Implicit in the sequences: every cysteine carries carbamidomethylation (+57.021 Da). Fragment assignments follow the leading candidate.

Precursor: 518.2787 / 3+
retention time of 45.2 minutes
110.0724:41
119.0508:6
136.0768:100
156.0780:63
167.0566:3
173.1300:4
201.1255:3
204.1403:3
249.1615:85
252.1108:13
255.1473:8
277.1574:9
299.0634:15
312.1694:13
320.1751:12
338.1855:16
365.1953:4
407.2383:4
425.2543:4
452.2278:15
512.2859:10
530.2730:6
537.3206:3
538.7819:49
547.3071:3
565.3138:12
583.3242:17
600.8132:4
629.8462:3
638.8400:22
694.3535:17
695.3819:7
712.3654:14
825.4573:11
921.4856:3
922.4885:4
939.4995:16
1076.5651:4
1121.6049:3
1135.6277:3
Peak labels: y1 +H (156.08) | y2 +V (255.15) | y3 +G (312.17) | y4 +L (425.25) | y5 +S (512.29) | y6 +A (583.32) | y7 +E (712.37) | y8 +L (825.46) | y9 +N (939.50) | y10 +H (1076.57) | y10^2 (538.78) | y12^2 +SI (638.84) | y13^2 +I (695.38) | b2 +YI (277.16) | y6-H2O (565.31) | y7-H2O (694.35) | y9-H2O (921.49) | y10-NH3^2 (530.27) | a2 (249.16) | IS-CO internal (173.13) | IS internal (201.13) | HN internal (252.11) | SIH-H2O internal (320.18) | SIH internal (338.19) | IHN internal (365.20) | SIHN internal (452.23) | imm H (110.07) | imm Y (136.08)
Assignment: YISIHNLEASLGVH - 99%
Modifications: none
Theoretical neutral mass: 1551.8045 Da
Intensity explained: 92%
Observed mass: 1551.814 Da

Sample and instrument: In terms of species, the sample is from Homo sapiens. For these spectra the fragmentation method was HCD.